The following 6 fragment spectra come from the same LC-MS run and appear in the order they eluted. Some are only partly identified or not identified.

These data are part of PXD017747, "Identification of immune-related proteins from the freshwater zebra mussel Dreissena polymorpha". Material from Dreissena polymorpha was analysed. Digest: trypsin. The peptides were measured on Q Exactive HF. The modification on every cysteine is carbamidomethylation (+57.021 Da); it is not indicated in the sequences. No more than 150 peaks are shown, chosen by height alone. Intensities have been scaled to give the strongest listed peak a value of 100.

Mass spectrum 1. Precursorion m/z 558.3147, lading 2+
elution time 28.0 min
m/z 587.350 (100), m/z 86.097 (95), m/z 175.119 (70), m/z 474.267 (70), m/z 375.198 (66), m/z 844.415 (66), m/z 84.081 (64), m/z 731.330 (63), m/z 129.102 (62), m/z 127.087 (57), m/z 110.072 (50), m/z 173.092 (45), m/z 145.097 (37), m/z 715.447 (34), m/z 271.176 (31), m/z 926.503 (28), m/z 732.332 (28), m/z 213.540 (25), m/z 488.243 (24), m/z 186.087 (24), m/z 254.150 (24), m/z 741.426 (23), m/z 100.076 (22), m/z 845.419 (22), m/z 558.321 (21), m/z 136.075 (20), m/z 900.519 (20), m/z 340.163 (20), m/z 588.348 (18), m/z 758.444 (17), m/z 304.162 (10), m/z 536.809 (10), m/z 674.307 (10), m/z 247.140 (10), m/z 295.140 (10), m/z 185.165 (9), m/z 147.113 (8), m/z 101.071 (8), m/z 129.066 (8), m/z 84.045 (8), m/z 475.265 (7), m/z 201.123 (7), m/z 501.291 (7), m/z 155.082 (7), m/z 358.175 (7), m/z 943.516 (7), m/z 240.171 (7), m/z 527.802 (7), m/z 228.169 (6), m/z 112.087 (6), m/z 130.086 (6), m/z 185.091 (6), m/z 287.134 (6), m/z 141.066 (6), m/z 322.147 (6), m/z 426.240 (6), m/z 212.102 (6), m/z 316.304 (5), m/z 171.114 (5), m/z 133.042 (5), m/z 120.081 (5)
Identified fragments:
y1 +R 175.12
y2 +E 304.16
y3 +A 375.20
y4 +V 474.27
y5 +L 587.35
y6 +K[+43.0058] 758.44
b2 +AT 173.09
b4 +GQ 358.18
b7 +K[+43.0058]LV 741.43
y2-NH3 287.13
y8-NH3 926.50
b2-H2O 155.08
b3-H2O 212.10
b4-H2O 340.16
a2 145.10
internal-VA 171.11
internal-GQ 186.09
Imm-E-H2O 84.05
Imm-L/I 86.10
Imm-Q 101.07
Imm-R-NH3 112.09
y5 M+1 588.35
Suggested sequence: ATGQK[+43.0058]LVAER - probable, 90%
Bond coverage: 7 of 9

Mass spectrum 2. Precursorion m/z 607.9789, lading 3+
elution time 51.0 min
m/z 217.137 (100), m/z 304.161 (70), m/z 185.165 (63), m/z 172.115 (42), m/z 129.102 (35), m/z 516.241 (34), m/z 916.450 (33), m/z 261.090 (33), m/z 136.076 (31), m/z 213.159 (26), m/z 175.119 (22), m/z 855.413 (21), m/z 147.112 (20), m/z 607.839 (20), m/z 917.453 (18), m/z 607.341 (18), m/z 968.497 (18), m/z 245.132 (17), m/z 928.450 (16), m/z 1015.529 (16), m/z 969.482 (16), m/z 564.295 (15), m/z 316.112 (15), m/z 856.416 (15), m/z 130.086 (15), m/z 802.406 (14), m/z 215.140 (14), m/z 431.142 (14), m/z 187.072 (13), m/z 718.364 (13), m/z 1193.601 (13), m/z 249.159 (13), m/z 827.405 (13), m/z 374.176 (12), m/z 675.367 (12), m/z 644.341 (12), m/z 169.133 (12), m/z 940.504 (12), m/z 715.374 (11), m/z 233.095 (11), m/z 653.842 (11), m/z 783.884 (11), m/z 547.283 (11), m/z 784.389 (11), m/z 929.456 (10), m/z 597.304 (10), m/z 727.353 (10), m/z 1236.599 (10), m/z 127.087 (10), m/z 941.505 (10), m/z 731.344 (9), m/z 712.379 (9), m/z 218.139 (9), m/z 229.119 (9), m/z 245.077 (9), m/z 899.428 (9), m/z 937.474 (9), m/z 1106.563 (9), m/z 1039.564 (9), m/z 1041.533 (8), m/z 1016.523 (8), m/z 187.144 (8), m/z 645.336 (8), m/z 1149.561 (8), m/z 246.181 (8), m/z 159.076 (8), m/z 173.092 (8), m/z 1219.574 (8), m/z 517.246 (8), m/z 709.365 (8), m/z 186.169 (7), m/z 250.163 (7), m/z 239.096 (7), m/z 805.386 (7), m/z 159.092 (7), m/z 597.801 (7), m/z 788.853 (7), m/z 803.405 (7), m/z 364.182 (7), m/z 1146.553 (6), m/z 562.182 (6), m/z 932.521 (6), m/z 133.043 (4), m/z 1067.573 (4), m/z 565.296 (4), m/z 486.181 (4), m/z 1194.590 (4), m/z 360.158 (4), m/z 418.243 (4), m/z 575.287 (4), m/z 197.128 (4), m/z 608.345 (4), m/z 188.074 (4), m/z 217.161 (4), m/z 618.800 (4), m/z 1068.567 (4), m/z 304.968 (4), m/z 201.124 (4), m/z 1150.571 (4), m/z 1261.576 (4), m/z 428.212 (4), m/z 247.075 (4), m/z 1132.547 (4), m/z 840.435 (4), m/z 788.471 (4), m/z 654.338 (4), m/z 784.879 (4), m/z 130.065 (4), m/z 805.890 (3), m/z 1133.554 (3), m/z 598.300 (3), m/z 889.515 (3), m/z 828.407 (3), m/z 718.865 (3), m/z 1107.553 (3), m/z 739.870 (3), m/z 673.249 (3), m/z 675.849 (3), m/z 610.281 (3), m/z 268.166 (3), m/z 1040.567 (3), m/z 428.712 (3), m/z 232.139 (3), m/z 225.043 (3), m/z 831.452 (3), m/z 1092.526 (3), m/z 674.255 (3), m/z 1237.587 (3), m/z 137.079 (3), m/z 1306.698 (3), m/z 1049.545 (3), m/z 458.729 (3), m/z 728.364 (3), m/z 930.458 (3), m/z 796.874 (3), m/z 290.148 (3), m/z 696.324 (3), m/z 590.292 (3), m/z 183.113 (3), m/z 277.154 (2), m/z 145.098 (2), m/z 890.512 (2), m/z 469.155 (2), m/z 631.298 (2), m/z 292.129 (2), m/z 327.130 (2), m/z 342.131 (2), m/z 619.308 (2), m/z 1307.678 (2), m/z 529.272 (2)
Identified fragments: no ion series assigned
Suggested sequence: unknown

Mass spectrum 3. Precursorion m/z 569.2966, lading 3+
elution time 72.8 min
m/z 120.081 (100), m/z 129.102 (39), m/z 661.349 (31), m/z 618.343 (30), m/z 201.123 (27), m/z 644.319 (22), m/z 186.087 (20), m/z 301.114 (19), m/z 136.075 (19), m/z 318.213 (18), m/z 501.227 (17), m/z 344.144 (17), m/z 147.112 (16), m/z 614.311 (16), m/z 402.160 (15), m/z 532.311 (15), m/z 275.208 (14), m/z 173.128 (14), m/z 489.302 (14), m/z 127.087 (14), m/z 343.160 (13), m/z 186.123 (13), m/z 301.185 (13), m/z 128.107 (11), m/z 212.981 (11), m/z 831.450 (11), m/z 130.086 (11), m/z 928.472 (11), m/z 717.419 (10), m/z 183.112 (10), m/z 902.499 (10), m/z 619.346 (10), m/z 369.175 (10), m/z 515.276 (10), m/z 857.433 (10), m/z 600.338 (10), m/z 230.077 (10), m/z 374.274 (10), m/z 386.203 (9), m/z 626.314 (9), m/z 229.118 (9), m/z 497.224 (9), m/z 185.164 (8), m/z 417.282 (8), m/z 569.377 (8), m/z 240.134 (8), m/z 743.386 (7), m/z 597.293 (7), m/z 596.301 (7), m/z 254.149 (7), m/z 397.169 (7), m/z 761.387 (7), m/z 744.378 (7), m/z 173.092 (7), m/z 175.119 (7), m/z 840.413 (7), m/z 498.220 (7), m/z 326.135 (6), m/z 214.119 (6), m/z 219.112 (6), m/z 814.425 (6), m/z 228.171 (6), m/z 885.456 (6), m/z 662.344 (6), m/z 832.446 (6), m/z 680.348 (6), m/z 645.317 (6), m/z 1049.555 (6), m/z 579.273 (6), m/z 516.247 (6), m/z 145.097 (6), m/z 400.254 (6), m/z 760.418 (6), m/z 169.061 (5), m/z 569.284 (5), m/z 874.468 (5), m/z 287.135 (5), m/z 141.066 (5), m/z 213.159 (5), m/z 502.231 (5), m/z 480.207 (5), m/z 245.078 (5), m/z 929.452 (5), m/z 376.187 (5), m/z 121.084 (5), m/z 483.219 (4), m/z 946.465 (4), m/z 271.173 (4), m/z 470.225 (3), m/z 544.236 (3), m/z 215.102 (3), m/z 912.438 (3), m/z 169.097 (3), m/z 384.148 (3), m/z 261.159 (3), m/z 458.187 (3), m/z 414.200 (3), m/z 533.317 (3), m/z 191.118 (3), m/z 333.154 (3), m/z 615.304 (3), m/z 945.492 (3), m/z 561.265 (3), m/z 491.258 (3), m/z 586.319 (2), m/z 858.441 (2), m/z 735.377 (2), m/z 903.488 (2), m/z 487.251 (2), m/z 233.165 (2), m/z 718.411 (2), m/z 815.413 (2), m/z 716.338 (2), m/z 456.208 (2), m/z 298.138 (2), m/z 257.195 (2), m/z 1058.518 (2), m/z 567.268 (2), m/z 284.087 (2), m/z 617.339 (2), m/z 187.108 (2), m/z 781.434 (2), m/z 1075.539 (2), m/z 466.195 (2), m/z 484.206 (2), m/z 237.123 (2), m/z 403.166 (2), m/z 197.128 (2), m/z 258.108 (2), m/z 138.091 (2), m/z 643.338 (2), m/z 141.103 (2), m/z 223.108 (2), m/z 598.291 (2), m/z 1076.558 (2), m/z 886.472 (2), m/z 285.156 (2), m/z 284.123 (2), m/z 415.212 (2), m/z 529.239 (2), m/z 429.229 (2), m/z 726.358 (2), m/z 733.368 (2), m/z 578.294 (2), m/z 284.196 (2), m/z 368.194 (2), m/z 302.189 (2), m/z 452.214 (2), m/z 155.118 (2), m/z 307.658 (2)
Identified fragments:
y1 +K 147.11
y2 +K[+43.0058] 318.21
y3 +V 417.28
y4 +D 532.31
y5 +E 661.35
y6 +V 760.42
y7 +N 874.47
y8 +A 945.49
b2 +VT 201.12
b4 +AN 386.20
b5 +D 501.23
b6 +L 614.31
b7 +F 761.39
b9 +AN 946.47
y1-H2O 129.10
y1-NH3 130.09
y2-NH3 301.19
y3-NH3 400.25
y4-NH3 515.28
y5-H2O 643.34
y5-NH3 644.32
y6-NH3 743.39
y7-NH3 857.43
y7-NH3²⁺ 429.23
y8-NH3 928.47
y9-NH3 1075.54
y13-H2O²⁺ 744.38
b2-H2O 183.11
b3-H2O 254.15
b4-H2O 368.19
b4-NH3 369.18
b5-H2O 483.22
b5-NH3 484.21
b6-H2O 596.30
b6-NH3 597.29
a2 173.13
a6 586.32
internal-TA-CO 145.10
internal-TA 173.09
internal-AN 186.09
internal-NV-CO 186.12
internal-DV-CO 187.11
internal-FA-CO 191.12
internal-NV 214.12
internal-DV 215.10
internal-FA 219.11
internal-DL 229.12
internal-ND 230.08
internal-LF-CO 233.17
internal-ED 245.08
internal-LF 261.16
internal-ANV 285.16
internal-TAN 287.14
internal-AND 301.11
internal-VED-H2O 326.14
internal-FAN 333.15
internal-NDL 343.16
internal-VED 344.14
internal-DLF 376.19
internal-TAND 402.16
internal-ANDL 414.20
internal-NVED 458.19
Imm-F 120.08
Imm-F M+1 121.08
y2-NH3 M+1 302.19
internal-TAND M+1 403.17
b5 M+1 502.23
y4 M+1 533.32
y5-NH3 M+1 645.32
y7-NH3 M+1 858.44
Suggested sequence: VTANDLFANVEDVK[+43.0058]K - probable, 90%
Bond coverage: 12 of 14

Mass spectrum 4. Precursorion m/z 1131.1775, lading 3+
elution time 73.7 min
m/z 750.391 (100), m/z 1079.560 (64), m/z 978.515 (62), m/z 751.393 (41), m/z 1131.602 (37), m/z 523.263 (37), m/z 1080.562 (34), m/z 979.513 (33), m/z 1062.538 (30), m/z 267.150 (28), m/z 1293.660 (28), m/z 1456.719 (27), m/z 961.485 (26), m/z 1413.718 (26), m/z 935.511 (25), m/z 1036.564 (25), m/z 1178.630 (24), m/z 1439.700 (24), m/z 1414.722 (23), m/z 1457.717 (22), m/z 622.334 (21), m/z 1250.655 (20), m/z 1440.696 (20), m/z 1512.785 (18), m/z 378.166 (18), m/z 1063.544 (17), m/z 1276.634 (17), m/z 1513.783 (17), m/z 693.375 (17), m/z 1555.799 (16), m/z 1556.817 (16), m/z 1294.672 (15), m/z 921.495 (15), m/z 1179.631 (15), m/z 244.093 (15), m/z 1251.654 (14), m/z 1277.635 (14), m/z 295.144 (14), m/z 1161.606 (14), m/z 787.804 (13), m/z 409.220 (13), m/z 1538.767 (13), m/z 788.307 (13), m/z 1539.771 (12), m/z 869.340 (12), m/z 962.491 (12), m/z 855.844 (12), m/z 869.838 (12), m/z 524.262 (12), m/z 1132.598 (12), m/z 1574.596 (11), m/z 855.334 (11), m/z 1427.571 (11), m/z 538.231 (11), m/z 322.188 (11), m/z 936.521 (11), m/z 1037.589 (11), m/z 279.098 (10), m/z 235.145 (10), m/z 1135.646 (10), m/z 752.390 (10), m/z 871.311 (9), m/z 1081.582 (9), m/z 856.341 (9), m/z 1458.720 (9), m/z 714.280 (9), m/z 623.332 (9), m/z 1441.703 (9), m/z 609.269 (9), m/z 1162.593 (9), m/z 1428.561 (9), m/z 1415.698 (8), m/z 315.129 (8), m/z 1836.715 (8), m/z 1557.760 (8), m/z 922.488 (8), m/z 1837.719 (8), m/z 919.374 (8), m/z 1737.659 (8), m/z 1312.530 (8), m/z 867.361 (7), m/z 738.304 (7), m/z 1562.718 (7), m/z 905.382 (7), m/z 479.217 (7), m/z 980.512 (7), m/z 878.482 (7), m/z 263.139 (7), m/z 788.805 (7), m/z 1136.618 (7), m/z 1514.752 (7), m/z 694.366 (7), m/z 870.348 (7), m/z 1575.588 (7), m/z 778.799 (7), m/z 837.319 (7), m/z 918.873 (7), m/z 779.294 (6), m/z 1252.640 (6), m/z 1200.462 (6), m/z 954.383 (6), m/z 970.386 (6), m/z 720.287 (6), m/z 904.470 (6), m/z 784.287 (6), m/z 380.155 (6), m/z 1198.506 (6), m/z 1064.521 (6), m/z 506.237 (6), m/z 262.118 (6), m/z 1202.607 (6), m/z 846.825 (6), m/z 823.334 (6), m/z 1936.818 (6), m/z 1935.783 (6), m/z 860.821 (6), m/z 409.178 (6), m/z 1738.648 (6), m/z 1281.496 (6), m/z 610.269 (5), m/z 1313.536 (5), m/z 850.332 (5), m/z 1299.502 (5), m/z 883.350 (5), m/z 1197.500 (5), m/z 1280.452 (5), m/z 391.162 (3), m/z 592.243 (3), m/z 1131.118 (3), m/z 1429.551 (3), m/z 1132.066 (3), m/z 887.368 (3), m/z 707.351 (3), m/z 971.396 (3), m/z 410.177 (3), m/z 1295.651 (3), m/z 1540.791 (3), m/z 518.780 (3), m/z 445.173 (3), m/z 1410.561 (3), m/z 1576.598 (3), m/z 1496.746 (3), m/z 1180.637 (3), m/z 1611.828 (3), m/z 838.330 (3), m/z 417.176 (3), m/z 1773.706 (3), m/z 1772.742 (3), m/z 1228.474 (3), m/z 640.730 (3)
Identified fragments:
y2 +FR 322.19
y3 +S 409.22
y4 +N 523.26
y5 +V 622.33
y6 +A 693.38
y7 +G 750.39
y8 +K[+43.0058] 921.50
y9 +G 978.52
y10 +T 1079.56
y11 +V 1178.63
y12 +D 1293.66
y13 +Y 1456.72
y14 +V 1555.80
b2 +FF 295.14
b4 +NE 538.23
b5 +A 609.27
b6 +E 738.30
b7 +E 867.36
b8 +S 954.38
b10 +KD 1197.50
b11 +D 1312.53
b12 +D 1427.57
b12²⁺ 714.28
b13 +M[+15.9949] 1574.60
b13²⁺ 787.80
b14 +Y 1737.66
b14²⁺ 869.34
b15 +V 1836.72
b15²⁺ 918.87
b16 +V 1935.78
y4-NH3 506.24
y8-NH3 904.47
y9-NH3 961.49
y10-NH3 1062.54
y11-NH3 1161.61
y12-NH3 1276.63
y13-NH3 1439.70
y14-NH3 1538.77
b5-NH3 592.24
b7-NH3 850.33
b13-H2O²⁺ 778.80
b14-NH3²⁺ 860.82
b15-CH4SO 1772.74
b20-H2O²⁺ 1198.51
a2 267.15
internal-YV-CO 235.15
internal-NE 244.09
internal-FN 262.12
internal-YV 263.14
internal-YD 279.10
internal-NEA 315.13
internal-VYD 378.17
internal-FNE 391.16
internal-M[+15.9949]YV 410.18
internal-YDVT 479.22
y4 M+1 524.26
b5 M+1 610.27
y5 M+1 623.33
y7 M+1 751.39
y7 M+2 752.39
b13²⁺ M+1 788.31
b13²⁺ M+2 788.81
b14²⁺ M+1 869.84
b15²⁺ M+1 919.37
y9-NH3 M+1 962.49
y9 M+1 979.51
y9 M+2 980.51
y10-NH3 M+1 1063.54
y10 M+1 1080.56
y11 M+1 1179.63
y11 M+2 1180.64
y12-NH3 M+1 1277.64
y12 M+1 1294.67
b11 M+1 1313.54
y13-NH3 M+1 1440.70
y13-NH3 M+2 1441.70
y13 M+1 1457.72
y13 M+2 1458.72
y14-NH3 M+1 1539.77
b13 M+1 1575.59
b13 M+2 1576.60
b14 M+1 1738.65
b15 M+1 1837.72
Suggested sequence: FFNEAEESKDDDM[+15.9949]YVVYDVTGK[+43.0058]GAVNSFR - probable, 90%
Bond coverage: 24 of 28

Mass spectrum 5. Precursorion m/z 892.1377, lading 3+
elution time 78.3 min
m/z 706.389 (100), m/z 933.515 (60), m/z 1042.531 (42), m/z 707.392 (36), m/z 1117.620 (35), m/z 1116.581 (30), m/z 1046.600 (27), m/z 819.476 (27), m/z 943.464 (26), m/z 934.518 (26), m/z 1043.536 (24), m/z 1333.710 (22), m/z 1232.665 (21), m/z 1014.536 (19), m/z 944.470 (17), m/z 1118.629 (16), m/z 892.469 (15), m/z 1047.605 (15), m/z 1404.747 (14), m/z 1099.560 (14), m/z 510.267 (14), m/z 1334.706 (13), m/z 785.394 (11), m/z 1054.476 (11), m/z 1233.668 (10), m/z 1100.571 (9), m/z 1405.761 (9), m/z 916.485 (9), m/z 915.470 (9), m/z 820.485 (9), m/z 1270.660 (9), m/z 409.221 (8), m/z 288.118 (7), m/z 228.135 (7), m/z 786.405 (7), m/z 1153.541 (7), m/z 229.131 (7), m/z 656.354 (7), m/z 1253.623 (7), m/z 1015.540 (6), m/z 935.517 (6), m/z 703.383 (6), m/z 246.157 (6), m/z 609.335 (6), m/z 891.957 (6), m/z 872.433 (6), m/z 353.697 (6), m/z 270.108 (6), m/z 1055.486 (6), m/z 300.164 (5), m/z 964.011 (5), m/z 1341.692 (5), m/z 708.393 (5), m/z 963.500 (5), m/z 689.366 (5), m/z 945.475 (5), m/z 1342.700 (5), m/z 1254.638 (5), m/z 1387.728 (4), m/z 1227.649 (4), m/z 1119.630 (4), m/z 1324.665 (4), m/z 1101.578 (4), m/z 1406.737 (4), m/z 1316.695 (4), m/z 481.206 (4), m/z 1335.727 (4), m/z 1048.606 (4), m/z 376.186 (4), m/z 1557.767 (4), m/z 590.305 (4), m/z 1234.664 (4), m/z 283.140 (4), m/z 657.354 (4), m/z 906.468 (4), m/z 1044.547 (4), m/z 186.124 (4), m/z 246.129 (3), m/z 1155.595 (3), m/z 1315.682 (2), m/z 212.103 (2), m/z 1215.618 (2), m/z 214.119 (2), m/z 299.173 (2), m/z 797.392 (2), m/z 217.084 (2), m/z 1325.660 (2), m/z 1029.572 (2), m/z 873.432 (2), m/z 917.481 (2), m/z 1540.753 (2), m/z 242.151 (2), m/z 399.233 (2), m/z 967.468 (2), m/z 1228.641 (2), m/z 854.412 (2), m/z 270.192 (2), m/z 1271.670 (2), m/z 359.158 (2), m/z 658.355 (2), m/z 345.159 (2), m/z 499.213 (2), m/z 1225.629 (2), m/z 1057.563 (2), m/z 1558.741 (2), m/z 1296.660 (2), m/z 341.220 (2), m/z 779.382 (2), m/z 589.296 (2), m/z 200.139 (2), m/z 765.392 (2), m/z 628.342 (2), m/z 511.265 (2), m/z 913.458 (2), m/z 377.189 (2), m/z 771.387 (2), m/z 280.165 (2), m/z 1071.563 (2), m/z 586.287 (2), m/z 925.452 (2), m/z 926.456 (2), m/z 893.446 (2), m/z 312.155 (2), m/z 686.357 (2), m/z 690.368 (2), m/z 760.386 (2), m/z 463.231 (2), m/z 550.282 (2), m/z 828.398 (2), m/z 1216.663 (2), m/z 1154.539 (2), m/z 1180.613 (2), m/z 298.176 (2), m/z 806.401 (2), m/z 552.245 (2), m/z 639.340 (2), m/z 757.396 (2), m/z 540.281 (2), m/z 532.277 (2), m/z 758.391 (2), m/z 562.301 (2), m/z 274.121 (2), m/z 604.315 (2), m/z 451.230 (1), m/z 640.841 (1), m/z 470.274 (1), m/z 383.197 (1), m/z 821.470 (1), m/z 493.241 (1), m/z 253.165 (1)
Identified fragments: no ion series assigned
Suggested sequence: no reliable match

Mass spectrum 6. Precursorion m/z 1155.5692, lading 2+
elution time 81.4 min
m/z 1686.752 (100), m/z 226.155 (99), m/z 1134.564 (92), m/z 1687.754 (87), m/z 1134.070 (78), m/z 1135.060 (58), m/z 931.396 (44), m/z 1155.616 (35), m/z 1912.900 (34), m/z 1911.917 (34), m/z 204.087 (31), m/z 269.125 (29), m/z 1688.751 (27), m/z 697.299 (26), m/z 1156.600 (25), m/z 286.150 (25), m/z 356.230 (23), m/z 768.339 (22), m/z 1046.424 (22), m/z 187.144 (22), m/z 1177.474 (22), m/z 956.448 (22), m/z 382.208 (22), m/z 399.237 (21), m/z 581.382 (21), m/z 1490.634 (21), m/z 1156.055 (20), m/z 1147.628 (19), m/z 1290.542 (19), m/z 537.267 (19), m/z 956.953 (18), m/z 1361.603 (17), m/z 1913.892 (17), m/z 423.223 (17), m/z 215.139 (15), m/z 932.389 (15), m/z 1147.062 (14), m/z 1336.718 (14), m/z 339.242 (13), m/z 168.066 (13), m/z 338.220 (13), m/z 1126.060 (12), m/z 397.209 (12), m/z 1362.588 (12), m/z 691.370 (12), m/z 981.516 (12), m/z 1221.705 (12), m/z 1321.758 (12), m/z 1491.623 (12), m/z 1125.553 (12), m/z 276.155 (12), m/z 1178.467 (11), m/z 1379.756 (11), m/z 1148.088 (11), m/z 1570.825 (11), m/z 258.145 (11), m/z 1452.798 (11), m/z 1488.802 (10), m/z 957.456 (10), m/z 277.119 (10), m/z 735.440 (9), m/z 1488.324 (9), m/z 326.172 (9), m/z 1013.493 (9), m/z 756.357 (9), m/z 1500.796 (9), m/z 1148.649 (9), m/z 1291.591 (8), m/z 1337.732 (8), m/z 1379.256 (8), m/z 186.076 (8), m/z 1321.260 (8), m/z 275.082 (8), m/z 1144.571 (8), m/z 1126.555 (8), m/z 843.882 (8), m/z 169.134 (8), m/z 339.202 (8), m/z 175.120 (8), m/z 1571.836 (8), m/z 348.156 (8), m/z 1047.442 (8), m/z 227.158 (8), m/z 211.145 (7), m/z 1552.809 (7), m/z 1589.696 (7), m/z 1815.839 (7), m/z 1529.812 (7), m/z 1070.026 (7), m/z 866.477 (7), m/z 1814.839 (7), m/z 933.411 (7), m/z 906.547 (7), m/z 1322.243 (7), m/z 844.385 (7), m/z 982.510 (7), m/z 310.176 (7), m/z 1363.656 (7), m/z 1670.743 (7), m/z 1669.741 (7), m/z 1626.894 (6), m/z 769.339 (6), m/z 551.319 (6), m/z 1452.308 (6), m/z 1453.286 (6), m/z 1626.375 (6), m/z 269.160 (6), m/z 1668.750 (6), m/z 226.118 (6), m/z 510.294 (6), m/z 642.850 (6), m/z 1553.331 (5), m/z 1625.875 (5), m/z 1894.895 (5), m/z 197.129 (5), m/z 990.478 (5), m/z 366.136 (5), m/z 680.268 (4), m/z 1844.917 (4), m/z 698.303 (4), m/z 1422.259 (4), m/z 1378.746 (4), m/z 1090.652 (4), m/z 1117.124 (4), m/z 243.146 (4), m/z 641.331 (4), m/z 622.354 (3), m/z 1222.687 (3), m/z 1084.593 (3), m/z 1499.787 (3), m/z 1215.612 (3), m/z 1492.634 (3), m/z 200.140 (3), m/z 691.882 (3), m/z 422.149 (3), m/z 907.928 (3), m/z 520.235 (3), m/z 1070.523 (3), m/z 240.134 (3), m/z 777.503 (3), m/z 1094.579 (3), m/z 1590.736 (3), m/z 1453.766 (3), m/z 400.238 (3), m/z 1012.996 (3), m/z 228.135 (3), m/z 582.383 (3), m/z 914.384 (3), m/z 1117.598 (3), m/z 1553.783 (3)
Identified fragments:
y2 +EK 276.16
y3 +F 423.22
y4 +N 537.27
y5 +C 697.30
y6 +A 768.34
y7 +Y 931.40
y12 1490.63
y13 +V 1589.70
y14 +P 1686.75
y14²⁺ 843.88
y15 +K 1814.84
y15²⁺ 907.93
y16 +P 1911.92
y16²⁺ 956.45
y17²⁺ +L 1013.00
y18²⁺ +N 1070.03
b2 +K[+43.0058]N 286.15
b3 +L 399.24
y2-H2O 258.15
y4-NH3 520.24
y5-NH3 680.27
y7-NH3 914.38
y14-H2O 1668.75
y16-NH3 1894.90
b2-NH3 269.13
b3-NH3 382.21
b10-H2O²⁺ 551.32
p-NH3²⁺ 1147.06
internal-CNF 422.15
b3 M+1 400.24
y5 M+1 698.30
y6 M+1 769.34
y14²⁺ M+1 844.39
y16²⁺ M+1 956.95
y16²⁺ M+2 957.46
y18²⁺ M+1 1070.52
y14-H2O M+1 1669.74
y14-H2O M+2 1670.74
y14 M+1 1687.75
y14 M+2 1688.75
y15 M+1 1815.84
Suggested sequence: K[+43.0058]NLPKPVDALMEYACNFEK - probable, 90%
Bond coverage: 13 of 18